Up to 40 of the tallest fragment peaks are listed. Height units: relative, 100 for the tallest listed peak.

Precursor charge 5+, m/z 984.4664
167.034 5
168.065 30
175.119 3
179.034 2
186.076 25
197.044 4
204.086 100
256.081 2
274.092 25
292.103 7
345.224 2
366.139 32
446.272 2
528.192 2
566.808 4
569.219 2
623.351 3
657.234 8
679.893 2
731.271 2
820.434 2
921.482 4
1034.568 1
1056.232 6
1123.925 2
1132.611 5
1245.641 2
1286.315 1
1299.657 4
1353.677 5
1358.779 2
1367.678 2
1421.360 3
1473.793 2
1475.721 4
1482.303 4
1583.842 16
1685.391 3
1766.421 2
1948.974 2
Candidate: LSLHRPALEDLLLGSEAN[Glycan:HexNAc5Hex4NeuAc1]LTC[Carbamidomethyl]TLTGLR
Match confidence: highly likely, 90%
Modified residues: an N-glycan of composition HexNAc5Hex4NeuAc1 on N18 and carbamidomethylation on C21
Formula: C203H341N43O94S
Calculated mass: 4917.2946 Da
Error: +0.2 ppm
Share of listed intensity explained: 89%
Bond coverage: 9 of 26
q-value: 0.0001
Residues the ladder does not order: L1-D10, L13-N18, C21-L23, G25-L26
Matched peaks:
- HexNAc-2H2O, 168.065
- y1, 175.119
- HexNAc-H2O, 186.076
- HexNAc, 204.086
- NeuAc-H2O, 274.092
- NeuAc, 292.103
- y3, 345.224
- HexHexNAc, 366.139
- y4, 446.272
- Hex2HexNAc, 528.192
- b10 2+, 566.808
- b11 2+, 623.351
- HexHexNAcNeuAc, 657.234
- b12 2+, 679.893
- y7, 820.434
- y8, 921.482
- y9, 1034.568
- Y1 3+, 1056.232
- Y2 3+, 1123.925
- b10, 1132.611
- b12, 1358.779
- y14-NH3, 1475.721
- Y0 2+, 1482.303
- Y1 2+, 1583.842
- Y2 2+, 1685.391
- Y3 2+, 1766.421

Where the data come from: Recorded for this sample: material: plasma. Digest: trypsin. Acquired with HCD fragmentation.